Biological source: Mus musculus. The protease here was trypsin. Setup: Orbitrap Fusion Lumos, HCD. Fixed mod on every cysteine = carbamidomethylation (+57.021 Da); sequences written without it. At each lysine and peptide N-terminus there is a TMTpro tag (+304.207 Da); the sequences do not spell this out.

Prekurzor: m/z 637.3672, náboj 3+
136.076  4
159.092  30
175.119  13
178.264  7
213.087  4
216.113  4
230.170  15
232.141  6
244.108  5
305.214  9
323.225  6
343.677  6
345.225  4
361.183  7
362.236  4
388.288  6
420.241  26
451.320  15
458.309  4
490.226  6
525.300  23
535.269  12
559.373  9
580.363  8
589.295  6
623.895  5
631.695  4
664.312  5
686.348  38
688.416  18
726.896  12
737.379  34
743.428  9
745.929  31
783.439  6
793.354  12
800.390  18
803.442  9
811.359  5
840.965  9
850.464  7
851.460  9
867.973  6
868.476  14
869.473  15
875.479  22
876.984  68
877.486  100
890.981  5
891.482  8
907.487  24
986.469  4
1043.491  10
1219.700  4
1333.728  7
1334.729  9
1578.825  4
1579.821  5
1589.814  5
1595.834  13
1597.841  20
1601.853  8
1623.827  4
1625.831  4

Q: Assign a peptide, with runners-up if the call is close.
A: N(deam)DEELNKLLGR
Est. probability: 99%

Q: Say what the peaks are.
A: {"y10++": 745.929, "b1": 420.241, "y9++": 688.416, "y1": 175.119, "b4": 793.354, "b7++": 726.896, "b2": 535.269, "intact tag": 305.214, "y7++": 559.373, "y2": 232.141, "b8++": 783.439, "b3": 664.312, "y8++": 623.895, "precursor-NH3+++": 631.695, "y4": 458.309, "y3": 345.225}

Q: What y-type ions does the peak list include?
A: y1, y2, y3, y4, y7, y8, y9 and y10.

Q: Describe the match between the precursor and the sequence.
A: The expected m/z is 637.3661, making the error +1.7 ppm.